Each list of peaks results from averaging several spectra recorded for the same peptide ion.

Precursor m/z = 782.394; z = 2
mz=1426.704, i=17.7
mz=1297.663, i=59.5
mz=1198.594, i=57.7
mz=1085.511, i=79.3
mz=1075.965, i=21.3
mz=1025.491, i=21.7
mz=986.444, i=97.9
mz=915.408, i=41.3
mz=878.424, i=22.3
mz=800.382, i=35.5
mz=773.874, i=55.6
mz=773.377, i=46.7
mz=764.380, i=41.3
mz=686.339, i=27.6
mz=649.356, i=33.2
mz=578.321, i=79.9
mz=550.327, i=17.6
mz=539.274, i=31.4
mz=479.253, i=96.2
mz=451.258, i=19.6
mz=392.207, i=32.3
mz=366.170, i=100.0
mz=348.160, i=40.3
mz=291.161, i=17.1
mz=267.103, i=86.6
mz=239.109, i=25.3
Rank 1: HEVIVADNFFTGSK
Reliability: secure
Theoretical neutral mass: 1562.7729 Da; Share of listed intensity explained: 98%; Backbone bonds with an ion: 11 of 13; Order taken from the database: G12-K14
Interpreted peaks: a2 239.109 | b2 267.103 | y3 291.161 | b3-18 348.160 | b3 366.170 | y4 392.207 | a4 451.258 | b4 479.253 | y5 539.274 | a5 550.327 | b5 578.321 | b6 649.356 | y6 686.339 | b7 764.380 | precursor-18^2 773.377 | precursor-17^2 773.874 | y7 800.382 | b8 878.424 | y8 915.408 | y9 986.444 | b9 1025.491 | y10 1085.511 | y11 1198.594 | y12 1297.663 | y13 1426.704

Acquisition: The sample was obtained from Zea mays. Fragmentation was carried out by CID.